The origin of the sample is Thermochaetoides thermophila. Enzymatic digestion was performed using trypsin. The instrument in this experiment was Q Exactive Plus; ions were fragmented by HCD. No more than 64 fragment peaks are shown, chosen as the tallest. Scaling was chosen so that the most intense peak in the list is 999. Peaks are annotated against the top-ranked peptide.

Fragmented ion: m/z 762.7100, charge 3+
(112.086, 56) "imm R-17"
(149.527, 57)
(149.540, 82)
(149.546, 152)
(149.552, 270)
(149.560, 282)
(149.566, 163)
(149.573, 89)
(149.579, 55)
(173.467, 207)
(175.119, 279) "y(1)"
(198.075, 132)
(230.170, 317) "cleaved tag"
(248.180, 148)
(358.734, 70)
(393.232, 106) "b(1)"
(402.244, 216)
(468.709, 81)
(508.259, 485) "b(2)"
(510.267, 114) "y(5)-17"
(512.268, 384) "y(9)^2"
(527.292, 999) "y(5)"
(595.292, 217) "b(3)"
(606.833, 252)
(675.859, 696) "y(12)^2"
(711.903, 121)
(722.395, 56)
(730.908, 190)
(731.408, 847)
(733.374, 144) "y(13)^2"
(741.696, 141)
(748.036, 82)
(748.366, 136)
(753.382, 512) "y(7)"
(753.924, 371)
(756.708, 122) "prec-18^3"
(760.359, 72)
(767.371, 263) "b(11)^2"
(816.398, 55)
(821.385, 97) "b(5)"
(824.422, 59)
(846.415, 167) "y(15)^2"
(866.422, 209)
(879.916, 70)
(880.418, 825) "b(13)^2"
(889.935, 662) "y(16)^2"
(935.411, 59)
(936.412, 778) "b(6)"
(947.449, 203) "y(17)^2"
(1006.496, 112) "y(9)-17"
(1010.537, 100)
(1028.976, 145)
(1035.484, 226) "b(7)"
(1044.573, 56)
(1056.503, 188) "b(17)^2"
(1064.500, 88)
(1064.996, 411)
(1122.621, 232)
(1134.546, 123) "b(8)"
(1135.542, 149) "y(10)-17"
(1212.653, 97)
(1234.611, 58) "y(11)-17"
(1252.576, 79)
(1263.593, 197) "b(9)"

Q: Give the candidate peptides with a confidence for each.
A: (tmt)-YDSPEDVVENRPEPPTGR, probability 0.99